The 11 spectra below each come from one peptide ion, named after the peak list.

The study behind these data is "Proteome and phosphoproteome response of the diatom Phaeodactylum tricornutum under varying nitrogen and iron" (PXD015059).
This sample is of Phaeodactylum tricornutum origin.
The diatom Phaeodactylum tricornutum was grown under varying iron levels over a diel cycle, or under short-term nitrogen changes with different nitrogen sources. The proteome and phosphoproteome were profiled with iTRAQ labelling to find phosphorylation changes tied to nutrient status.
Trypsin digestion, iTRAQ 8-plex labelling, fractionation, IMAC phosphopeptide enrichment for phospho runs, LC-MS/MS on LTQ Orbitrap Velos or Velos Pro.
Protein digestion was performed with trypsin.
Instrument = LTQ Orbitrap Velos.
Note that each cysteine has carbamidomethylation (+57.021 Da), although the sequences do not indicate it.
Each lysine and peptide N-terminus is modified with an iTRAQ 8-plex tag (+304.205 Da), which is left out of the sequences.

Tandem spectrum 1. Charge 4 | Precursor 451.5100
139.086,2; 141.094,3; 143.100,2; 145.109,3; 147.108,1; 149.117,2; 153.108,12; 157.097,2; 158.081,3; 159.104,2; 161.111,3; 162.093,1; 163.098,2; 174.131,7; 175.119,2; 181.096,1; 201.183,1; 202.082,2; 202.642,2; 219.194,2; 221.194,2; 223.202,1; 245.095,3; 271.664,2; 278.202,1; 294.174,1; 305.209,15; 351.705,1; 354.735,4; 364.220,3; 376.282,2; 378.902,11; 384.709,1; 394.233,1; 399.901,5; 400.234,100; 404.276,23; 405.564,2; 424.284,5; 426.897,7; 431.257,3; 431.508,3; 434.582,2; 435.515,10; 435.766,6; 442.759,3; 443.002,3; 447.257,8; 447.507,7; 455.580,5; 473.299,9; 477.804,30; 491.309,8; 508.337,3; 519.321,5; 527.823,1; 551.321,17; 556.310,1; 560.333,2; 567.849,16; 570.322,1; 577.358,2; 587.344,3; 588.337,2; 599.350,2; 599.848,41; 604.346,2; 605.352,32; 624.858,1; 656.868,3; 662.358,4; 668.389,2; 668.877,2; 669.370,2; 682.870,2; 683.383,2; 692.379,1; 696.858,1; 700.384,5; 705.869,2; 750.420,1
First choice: VSNPM[+15.9949]FVTKR [highly likely, 90%]
Modifications: oxidation on M5
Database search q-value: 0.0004
Measured neutral mass: 1802.011 Da
Residues the ladder does not order: F6-V7, T8-K9
Labelled peaks:
- 175.119: y1
- 354.735: y3(2+)
- 477.804: y5(2+)
- 551.321: y6(2+)
- 599.848: y7(2+)
- 400.234: y7(3+)
- 656.868: y8(2+)
- 700.384: y9(2+)
- 404.276: b1
- 491.309: b2
- 605.352: b3
- 519.321: y6-CH4SO(2+)
- 567.849: y7-CH4SO(2+)
- 668.389: y9-CH4SO(2+)
- 473.299: b2-H2O
- 587.344: b3-H2O
- 376.282: a1
- 577.358: a3
- 435.515: p-CH4SO(4+)
- 447.257: p-NH3(4+)
- 202.082: internal SN
- 245.095: internal PM[+15.9949]
- 305.209: intact tag
- 435.766: p-CH4SO(4+) iso1
- 447.507: p-NH3(4+) iso1

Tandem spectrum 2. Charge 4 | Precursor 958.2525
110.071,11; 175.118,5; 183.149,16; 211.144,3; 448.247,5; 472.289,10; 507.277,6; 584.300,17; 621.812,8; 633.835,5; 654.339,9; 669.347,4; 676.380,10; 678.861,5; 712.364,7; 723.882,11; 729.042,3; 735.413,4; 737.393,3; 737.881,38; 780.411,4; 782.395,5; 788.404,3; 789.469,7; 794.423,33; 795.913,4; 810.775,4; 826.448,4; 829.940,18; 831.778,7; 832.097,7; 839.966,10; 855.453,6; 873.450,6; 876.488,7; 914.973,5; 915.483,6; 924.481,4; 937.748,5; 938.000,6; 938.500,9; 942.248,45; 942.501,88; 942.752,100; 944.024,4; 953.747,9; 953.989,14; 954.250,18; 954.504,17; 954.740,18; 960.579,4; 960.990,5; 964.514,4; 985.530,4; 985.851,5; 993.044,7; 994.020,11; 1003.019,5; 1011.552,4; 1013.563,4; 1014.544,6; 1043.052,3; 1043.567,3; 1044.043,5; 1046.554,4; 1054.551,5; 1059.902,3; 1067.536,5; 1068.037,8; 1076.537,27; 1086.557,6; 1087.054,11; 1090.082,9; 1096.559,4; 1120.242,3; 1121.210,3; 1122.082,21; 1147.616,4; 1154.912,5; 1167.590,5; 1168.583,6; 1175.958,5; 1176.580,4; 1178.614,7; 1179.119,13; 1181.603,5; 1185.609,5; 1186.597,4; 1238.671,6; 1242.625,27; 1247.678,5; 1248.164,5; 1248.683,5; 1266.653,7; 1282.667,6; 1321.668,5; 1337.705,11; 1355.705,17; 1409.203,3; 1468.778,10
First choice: SFDQISNAVAHIASTGTM[+15.9949]PIILGGDHSIGFPTVR [almost certain, 99%]
Modifications: oxidation on M18
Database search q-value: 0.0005
Measured neutral mass: 3828.981 Da
Residues the ladder does not order: S1-D3, I5-N7, T15-T17, P19-I20, G24-D25, G29-F30, P31-V33
Labelled peaks:
- 175.118: y1
- 472.289: y4
- 676.380: y6
- 789.469: y7
- 876.488: y8
- 1013.563: y9
- 507.277: y9(2+)
- 1185.609: y11
- 1242.625: y12
- 621.812: y12(2+)
- 1355.705: y13
- 1468.778: y14
- 839.966: y16(2+)
- 1043.052: y20(2+)
- 1086.557: y21(2+)
- 1122.082: y22(2+)
- 1178.614: y23(2+)
- 831.778: y24(3+)
- 1282.667: y25(2+)
- 855.453: y25(3+)
- 654.339: b3
- 782.395: b4
- 1096.559: b7
- 1167.590: b8
- 1266.653: b9
- 1337.705: b10
- 737.881: b11(2+)
- 794.423: b12(2+)
- 829.940: b13(2+)
- 873.450: b14(2+)
- 1003.019: b17(2+)
- 1076.537: b18(2+)
- 1181.603: b20(2+)
- 1409.203: b25(2+)
- 1120.242: b30(3+)
- 1168.583: y11-NH3
- 584.300: y11-H2O(2+)
- 669.347: y13-H2O(2+)
- 1090.082: y22-CH4SO(2+)
- 964.514: b6-H2O
- 914.973: b15-H2O(2+)
- 915.483: b15-NH3(2+)
- 994.020: b17-H2O(2+)
- 1067.536: b18-H2O(2+)
- 1068.037: b18-NH3(2+)
- 1238.671: a9
- 942.248: p-CH4SO(4+)
- 953.747: p-H2O(4+)
- 953.989: p-NH3(4+)
- 183.149: internal PI-CO
- 211.144: internal PI
- 110.071: H immonium
- 942.501: p-CH4SO(4+) iso1
- 942.752: p-CH4SO(4+) iso2
- 1087.054: y21(2+) iso1
- 1179.119: y23(2+) iso1

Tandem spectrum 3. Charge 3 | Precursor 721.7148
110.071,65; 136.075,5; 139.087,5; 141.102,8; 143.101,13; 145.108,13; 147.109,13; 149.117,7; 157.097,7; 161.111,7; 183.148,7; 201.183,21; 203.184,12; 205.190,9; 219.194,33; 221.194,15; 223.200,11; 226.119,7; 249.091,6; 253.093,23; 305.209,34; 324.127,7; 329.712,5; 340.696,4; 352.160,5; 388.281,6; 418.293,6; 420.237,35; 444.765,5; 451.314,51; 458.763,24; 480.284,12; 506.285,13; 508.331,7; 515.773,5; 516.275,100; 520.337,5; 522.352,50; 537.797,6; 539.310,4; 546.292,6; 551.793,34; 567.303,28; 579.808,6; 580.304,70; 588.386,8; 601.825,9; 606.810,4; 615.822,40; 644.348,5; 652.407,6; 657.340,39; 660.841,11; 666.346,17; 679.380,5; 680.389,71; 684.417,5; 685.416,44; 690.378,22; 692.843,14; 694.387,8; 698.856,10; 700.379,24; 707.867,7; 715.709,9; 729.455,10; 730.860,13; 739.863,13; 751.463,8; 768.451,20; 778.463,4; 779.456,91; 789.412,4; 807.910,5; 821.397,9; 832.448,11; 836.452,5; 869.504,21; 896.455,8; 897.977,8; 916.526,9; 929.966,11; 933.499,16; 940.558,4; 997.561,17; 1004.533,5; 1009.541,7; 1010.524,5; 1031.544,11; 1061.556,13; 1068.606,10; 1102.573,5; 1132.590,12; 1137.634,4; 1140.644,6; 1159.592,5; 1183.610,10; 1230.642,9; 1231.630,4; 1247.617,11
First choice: DFLVHDAGATM[+15.9949]YAK [almost certain, 99%]
Modifications: oxidation on M11
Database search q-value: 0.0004
Measured neutral mass: 2162.123 Da
Residues the ladder does not order: none
Labelled peaks:
- 451.314: y1
- 522.352: y2
- 685.416: y3
- 832.448: y4
- 933.499: y5
- 1004.533: y6
- 1061.556: y7
- 1132.590: y8
- 1247.617: y9
- 692.843: y10(2+)
- 420.237: b1
- 567.303: b2
- 680.389: b3
- 779.456: b4
- 916.526: b5
- 458.763: b5(2+)
- 1031.544: b6
- 516.275: b6(2+)
- 1102.573: b7
- 551.793: b7(2+)
- 1159.592: b8
- 580.304: b8(2+)
- 1230.642: b9
- 615.822: b9(2+)
- 666.346: b10(2+)
- 739.863: b11(2+)
- 821.397: b12(2+)
- 768.451: y4-CH4SO
- 869.504: y5-CH4SO
- 997.561: y7-CH4SO
- 660.841: y10-CH4SO(2+)
- 606.810: b9-H2O(2+)
- 657.340: b10-H2O(2+)
- 730.860: b11-H2O(2+)
- 539.310: a2
- 751.463: a4
- 700.379: p-CH4SO(3+)
- 715.709: p-H2O(3+)
- 249.091: internal TM[+15.9949]
- 253.093: internal HD
- 324.127: internal HDA
- 352.160: internal VHD
- 110.071: H immonium
- 136.075: Y immonium
- 305.209: intact tag

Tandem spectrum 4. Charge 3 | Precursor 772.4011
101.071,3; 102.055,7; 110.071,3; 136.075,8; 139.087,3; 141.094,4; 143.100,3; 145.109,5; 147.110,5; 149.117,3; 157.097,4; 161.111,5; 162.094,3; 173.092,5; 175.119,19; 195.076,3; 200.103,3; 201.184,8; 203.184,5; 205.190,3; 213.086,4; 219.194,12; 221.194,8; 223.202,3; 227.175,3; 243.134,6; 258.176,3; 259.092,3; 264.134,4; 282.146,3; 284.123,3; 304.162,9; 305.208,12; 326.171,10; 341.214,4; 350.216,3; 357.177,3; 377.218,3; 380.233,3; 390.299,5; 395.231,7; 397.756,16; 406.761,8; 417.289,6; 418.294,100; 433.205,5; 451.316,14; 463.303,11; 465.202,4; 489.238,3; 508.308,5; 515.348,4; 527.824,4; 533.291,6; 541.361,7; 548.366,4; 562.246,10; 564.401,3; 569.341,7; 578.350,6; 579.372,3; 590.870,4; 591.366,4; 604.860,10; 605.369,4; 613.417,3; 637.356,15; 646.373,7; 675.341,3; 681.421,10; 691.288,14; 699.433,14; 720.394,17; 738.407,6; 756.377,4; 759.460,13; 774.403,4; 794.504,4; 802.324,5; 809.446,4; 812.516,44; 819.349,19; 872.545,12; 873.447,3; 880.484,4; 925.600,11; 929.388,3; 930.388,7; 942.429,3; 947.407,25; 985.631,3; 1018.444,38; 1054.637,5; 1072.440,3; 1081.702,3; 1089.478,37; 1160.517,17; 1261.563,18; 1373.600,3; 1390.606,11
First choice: LPPSLLETAAAQQEEEER [almost certain, 99%]
Modifications: only the fixed ones
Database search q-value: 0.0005
Measured neutral mass: 2314.181 Da
Residues the ladder does not order: P3-S4
Labelled peaks:
- 175.119: y1
- 304.162: y2
- 433.205: y3
- 562.246: y4
- 691.288: y5
- 819.349: y6
- 947.407: y7
- 1018.444: y8
- 1089.478: y9
- 1160.517: y10
- 1261.563: y11
- 1390.606: y12
- 418.294: b1
- 515.348: b2
- 699.433: b4
- 812.516: b5
- 925.600: b6
- 1054.637: b7
- 802.324: y6-NH3
- 929.388: y7-H2O
- 465.202: y7-H2O(2+)
- 681.421: b4-H2O
- 794.504: b5-H2O
- 390.299: a1
- 173.092: internal TA
- 200.103: internal AQ
- 227.175: internal LL
- 243.134: internal LE
- 259.092: internal EE
- 264.134: internal PPS-H2O
- 282.146: internal PPS
- 395.231: internal PPSL
- 637.356: internal PPSLLE
- 101.071: Q immonium
- 102.055: E immonium

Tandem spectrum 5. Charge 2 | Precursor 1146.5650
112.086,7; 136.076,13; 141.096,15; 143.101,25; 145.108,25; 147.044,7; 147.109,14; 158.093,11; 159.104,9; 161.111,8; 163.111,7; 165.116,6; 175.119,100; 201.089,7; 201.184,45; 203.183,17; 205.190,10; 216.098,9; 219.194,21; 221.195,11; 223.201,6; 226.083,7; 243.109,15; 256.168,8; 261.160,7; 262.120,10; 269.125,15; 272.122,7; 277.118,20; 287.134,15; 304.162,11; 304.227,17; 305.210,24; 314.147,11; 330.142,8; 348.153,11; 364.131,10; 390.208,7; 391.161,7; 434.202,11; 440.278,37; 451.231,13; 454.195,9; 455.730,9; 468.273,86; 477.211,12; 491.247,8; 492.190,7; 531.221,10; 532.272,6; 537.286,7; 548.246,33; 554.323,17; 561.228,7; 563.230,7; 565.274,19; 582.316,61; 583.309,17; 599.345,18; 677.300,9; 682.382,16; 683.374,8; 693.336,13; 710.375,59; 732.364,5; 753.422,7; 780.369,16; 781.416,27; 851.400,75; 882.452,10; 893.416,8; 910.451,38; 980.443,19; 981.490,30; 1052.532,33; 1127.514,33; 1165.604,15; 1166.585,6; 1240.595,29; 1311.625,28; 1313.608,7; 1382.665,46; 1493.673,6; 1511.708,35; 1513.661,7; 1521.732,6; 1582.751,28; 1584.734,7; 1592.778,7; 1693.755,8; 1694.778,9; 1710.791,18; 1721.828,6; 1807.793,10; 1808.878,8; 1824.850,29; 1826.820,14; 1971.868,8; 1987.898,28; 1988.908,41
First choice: YNQAEAALFEASQNFER [almost certain, 99%]
Modifications: only the fixed ones
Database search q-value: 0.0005
Measured neutral mass: 2291.115 Da
Residues the ladder does not order: none
Labelled peaks:
- 175.119: y1
- 304.162: y2
- 451.231: y3
- 565.274: y4
- 693.336: y5
- 780.369: y6
- 851.400: y7
- 980.443: y8
- 1127.514: y9
- 1240.595: y10
- 1311.625: y11
- 1382.665: y12
- 1511.708: y13
- 1582.751: y14
- 1710.791: y15
- 1824.850: y16
- 468.273: b1
- 582.316: b2
- 710.375: b3
- 781.416: b4
- 910.451: b5
- 981.490: b6
- 1052.532: b7
- 1165.604: b8
- 158.093: y1-NH3
- 287.134: y2-NH3
- 434.202: y3-NH3
- 548.246: y4-NH3
- 1693.755: y15-NH3
- 1807.793: y16-NH3
- 893.416: b5-NH3
- 440.278: a1
- 554.323: a2
- 682.382: a3
- 753.422: a4
- 201.089: internal AE
- 216.098: internal SQ
- 243.109: internal NQ
- 261.160: internal LF
- 262.120: internal NF
- 272.122: internal AEA
- 277.118: internal FE
- 314.147: internal NQA
- 330.142: internal SQN
- 348.153: internal FEA
- 391.161: internal NFE
- 477.211: internal SQNF
- 112.086: R-NH3 immonium
- 136.076: Y immonium
- 305.210: intact tag

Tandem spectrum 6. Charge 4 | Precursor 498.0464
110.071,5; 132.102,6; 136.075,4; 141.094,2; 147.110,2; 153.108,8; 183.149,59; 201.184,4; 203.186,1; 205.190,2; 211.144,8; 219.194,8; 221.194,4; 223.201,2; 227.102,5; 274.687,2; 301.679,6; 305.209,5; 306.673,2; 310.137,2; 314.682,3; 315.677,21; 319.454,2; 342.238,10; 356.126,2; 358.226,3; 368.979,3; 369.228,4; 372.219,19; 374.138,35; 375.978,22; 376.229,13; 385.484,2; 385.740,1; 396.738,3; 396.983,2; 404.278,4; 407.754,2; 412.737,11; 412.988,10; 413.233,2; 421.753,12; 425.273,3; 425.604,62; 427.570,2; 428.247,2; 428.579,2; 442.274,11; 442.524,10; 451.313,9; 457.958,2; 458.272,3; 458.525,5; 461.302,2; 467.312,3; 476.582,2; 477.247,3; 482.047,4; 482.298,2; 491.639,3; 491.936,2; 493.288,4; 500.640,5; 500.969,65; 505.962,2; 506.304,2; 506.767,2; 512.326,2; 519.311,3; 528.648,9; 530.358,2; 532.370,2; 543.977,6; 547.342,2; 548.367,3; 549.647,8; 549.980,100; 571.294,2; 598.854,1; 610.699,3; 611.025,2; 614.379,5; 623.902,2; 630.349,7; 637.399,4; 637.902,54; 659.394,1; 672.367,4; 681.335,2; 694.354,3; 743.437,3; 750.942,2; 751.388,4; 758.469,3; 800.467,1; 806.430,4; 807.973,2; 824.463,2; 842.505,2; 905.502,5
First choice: TSHIVKPEM[+15.9949]PIL [almost certain, 99%]
Modifications: oxidation on M9
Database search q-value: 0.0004
Measured neutral mass: 1988.156 Da
Residues the ladder does not order: P10-I11
Labelled peaks:
- 132.102: y1
- 342.238: y3
- 528.648: y11(3+)
- 493.288: b2
- 630.349: b3
- 315.677: b3(2+)
- 743.437: b4
- 372.219: b4(2+)
- 842.505: b5
- 421.753: b5(2+)
- 637.902: b6(2+)
- 425.604: b6(3+)
- 457.958: b7(3+)
- 750.942: b8(2+)
- 500.969: b8(3+)
- 824.463: b9(2+)
- 549.980: b9(3+)
- 425.273: y4-CH4SO
- 306.673: b3-H2O(2+)
- 482.047: p-CH4SO(4+)
- 183.149: internal PI-CO
- 211.144: internal PI
- 227.102: internal PE
- 356.126: internal PEM[+15.9949]-H2O
- 374.138: internal PEM[+15.9949]
- 530.358: internal KP
- 532.370: internal VK
- 758.469: internal VKPE
- 806.430: internal KPEM[+15.9949]
- 110.071: H immonium
- 305.209: intact tag
- 482.298: p-CH4SO(4+) iso1

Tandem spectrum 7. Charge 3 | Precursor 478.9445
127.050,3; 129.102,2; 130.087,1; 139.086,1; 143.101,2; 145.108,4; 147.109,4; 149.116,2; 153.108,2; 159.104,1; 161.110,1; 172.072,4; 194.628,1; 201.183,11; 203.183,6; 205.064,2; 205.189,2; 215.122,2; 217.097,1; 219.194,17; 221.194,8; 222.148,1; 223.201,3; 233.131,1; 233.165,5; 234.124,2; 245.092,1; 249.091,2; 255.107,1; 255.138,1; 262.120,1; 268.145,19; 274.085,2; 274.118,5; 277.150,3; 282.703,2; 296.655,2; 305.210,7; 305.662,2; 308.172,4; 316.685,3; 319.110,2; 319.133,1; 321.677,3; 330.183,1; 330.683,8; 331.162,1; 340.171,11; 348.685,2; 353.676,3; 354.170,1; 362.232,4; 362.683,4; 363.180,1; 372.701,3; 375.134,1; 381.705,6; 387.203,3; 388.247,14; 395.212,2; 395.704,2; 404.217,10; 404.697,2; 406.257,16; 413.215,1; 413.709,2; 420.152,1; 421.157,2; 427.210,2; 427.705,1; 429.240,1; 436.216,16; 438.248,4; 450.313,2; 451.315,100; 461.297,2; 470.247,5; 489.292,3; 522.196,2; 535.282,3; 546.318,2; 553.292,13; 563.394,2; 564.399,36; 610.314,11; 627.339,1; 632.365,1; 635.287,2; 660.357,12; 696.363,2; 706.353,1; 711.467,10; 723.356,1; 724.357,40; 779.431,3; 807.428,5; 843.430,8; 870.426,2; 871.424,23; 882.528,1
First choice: TM[+15.9949]GNFIK [almost certain, 99%]
Modifications: oxidation on M2
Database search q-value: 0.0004
Measured neutral mass: 1433.812 Da
Residues the ladder does not order: none
Labelled peaks:
- 451.315: y1
- 564.399: y2
- 282.703: y2(2+)
- 711.467: y3
- 882.528: y5
- 406.257: b1
- 553.292: b2
- 610.314: b3
- 724.357: b4
- 871.424: b5
- 489.292: b2-CH4SO
- 535.282: b2-H2O
- 546.318: b3-CH4SO
- 660.357: b4-CH4SO
- 807.428: b5-CH4SO
- 696.363: a4
- 843.430: a5
- 172.072: internal GN
- 205.064: internal M[+15.9949]G
- 305.210: intact tag

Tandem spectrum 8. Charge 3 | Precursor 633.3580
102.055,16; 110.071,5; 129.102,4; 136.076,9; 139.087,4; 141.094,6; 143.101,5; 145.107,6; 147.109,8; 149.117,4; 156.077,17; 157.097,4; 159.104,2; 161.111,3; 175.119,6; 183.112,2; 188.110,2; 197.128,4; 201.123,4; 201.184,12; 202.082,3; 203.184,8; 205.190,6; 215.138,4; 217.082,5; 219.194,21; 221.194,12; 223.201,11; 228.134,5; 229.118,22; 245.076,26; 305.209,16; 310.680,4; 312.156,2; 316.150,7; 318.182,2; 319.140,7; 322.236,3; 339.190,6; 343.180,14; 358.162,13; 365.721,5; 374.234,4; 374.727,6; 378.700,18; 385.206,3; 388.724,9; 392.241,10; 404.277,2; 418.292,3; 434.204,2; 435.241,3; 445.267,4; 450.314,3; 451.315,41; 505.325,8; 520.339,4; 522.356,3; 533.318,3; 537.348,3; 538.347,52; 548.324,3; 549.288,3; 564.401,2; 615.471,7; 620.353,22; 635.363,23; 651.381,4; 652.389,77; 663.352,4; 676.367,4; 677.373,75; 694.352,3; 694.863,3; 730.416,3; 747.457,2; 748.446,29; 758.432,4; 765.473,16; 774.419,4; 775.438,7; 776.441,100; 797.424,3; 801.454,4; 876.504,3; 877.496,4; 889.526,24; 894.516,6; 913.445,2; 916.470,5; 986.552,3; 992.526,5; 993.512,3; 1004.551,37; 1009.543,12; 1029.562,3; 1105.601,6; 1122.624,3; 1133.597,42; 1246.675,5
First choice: SLDGVLDELNSK [almost certain, 99%]
Modifications: only the fixed ones
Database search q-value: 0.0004
Measured neutral mass: 1897.052 Da
Residues the ladder does not order: none
Labelled peaks:
- 451.315: y1
- 538.347: y2
- 652.389: y3
- 765.473: y4
- 894.516: y5
- 1009.543: y6
- 1122.624: y7
- 392.241: b1
- 505.325: b2
- 620.353: b3
- 677.373: b4
- 776.441: b5
- 889.526: b6
- 1004.551: b7
- 1133.597: b8
- 1246.675: b9
- 520.339: y2-H2O
- 635.363: y3-NH3
- 318.182: y3-NH3(2+)
- 747.457: y4-H2O
- 748.446: y4-NH3
- 374.234: y4-H2O(2+)
- 374.727: y4-NH3(2+)
- 876.504: y5-H2O
- 877.496: y5-NH3
- 1105.601: y7-NH3
- 758.432: b5-H2O
- 129.102: internal GV-CO
- 157.097: internal GV
- 201.123: internal LD-CO
- 202.082: internal NS
- 217.082: internal DE-CO
- 228.134: internal LN
- 229.118: internal LD
- 245.076: internal DE
- 385.206: internal LDGV
- 102.055: E immonium
- 305.209: intact tag

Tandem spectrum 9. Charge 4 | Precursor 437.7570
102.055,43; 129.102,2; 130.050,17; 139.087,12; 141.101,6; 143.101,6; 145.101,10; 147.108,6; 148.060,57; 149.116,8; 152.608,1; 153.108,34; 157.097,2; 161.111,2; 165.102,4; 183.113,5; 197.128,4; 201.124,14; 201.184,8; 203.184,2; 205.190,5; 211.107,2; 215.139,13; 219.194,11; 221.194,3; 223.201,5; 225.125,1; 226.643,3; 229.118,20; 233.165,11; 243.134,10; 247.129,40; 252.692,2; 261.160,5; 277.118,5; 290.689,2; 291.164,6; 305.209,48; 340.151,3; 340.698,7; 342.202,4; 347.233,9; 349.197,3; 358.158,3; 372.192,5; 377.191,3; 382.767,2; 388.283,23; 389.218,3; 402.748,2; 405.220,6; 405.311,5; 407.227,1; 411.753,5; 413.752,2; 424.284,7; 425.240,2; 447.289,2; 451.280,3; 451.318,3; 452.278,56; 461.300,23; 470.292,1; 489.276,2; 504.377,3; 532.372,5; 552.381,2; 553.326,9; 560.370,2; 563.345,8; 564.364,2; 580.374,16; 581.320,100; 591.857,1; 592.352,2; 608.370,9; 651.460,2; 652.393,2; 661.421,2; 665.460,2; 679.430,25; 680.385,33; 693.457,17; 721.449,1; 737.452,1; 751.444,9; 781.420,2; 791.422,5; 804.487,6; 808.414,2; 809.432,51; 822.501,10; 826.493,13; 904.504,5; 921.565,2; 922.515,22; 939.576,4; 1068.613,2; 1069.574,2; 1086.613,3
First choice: FEVELFKVE [almost certain, 99%]
Modifications: only the fixed ones
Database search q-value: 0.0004
Measured neutral mass: 1746.999 Da
Residues the ladder does not order: none
Labelled peaks:
- 148.060: y1
- 247.129: y2
- 679.430: y3
- 826.493: y4
- 413.752: y4(2+)
- 939.576: y5
- 470.292: y5(2+)
- 1068.613: y6
- 452.278: b1
- 581.320: b2
- 680.385: b3
- 809.432: b4
- 922.515: b5
- 1069.574: b6
- 751.444: b7(2+)
- 130.050: y1-H2O
- 229.118: y2-H2O
- 661.421: y3-H2O
- 921.565: y5-H2O
- 791.422: b4-H2O
- 904.504: b5-H2O
- 424.284: a1
- 553.326: a2
- 652.393: a3
- 215.139: internal EL-CO
- 233.165: internal LF-CO
- 243.134: internal EL
- 261.160: internal LF
- 340.151: internal EVE-H2O
- 342.202: internal VEL
- 358.158: internal EVE
- 504.377: internal KV-CO
- 532.372: internal KV
- 552.381: internal FK-CO
- 580.374: internal FK
- 693.457: internal LFK
- 822.501: internal ELFK
- 102.055: E immonium
- 305.209: intact tag

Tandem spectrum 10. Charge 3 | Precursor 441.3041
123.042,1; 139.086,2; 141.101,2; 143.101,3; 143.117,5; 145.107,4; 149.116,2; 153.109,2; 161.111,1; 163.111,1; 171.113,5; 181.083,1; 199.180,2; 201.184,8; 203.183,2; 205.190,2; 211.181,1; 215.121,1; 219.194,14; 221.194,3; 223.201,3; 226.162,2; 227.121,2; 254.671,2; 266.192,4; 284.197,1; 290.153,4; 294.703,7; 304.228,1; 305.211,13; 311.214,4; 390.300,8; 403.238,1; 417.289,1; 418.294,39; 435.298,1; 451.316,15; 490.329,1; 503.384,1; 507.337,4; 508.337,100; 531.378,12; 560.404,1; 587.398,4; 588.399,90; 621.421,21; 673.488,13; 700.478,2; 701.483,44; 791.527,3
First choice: ILGLLGK [almost certain, 99%]
Modifications: only the fixed ones
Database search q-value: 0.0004
Measured neutral mass: 1320.890 Da
Residues the ladder does not order: none
Labelled peaks:
- 451.316: y1
- 226.162: y1(2+)
- 508.337: y2
- 254.671: y2(2+)
- 621.421: y3
- 311.214: y3(2+)
- 791.527: y5
- 418.294: b1
- 531.378: b2
- 588.399: b3
- 701.483: b4
- 490.329: y2-H2O
- 390.300: a1
- 503.384: a2
- 560.404: a3
- 673.488: a4
- 435.298: p-H2O(3+)
- 143.117: internal LG-CO
- 171.113: internal LG
- 284.197: internal LGL
- 305.211: intact tag

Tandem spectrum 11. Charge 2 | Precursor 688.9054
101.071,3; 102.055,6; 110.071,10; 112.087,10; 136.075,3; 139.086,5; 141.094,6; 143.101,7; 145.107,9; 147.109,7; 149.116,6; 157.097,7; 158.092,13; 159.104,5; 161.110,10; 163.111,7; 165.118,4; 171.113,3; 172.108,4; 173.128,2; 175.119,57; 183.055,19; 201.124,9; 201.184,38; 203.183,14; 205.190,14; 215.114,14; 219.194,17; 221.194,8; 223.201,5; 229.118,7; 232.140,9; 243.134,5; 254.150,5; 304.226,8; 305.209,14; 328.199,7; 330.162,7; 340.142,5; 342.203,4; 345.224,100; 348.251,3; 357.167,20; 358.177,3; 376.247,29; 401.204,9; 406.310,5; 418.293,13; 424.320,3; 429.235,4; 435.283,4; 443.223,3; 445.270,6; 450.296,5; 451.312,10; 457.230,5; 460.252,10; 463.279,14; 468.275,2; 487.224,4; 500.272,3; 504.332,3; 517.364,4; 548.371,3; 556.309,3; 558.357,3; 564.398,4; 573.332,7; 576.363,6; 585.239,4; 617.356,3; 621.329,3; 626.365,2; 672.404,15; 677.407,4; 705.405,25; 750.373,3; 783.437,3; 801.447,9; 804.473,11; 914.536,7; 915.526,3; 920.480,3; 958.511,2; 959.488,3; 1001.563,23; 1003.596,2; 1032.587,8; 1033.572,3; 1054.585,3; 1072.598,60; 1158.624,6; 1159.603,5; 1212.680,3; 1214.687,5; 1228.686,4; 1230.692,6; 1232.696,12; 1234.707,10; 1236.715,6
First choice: ASIEVLDLGR [almost certain, 99%]
Modifications: only the fixed ones
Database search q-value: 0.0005
Measured neutral mass: 1375.796 Da
Residues the ladder does not order: none
Labelled peaks:
- 175.119: y1
- 232.140: y2
- 345.224: y3
- 460.252: y4
- 573.332: y5
- 672.404: y6
- 801.447: y7
- 914.536: y8
- 1001.563: y9
- 376.247: b1
- 463.279: b2
- 576.363: b3
- 705.405: b4
- 804.473: b5
- 1032.587: b7
- 158.092: y1-NH3
- 215.114: y2-NH3
- 328.199: y3-NH3
- 443.223: y4-NH3
- 556.309: y5-NH3
- 783.437: y7-H2O
- 445.270: b2-H2O
- 558.357: b3-H2O
- 348.251: a1
- 435.283: a2
- 548.371: a3
- 171.113: internal LG
- 173.128: internal SI-CO
- 201.124: internal SI
- 229.118: internal EV
- 243.134: internal IE
- 342.203: internal IEV
- 429.235: internal SIEV
- 457.230: internal EVLD
- 102.055: E immonium
- 112.087: R-NH3 immonium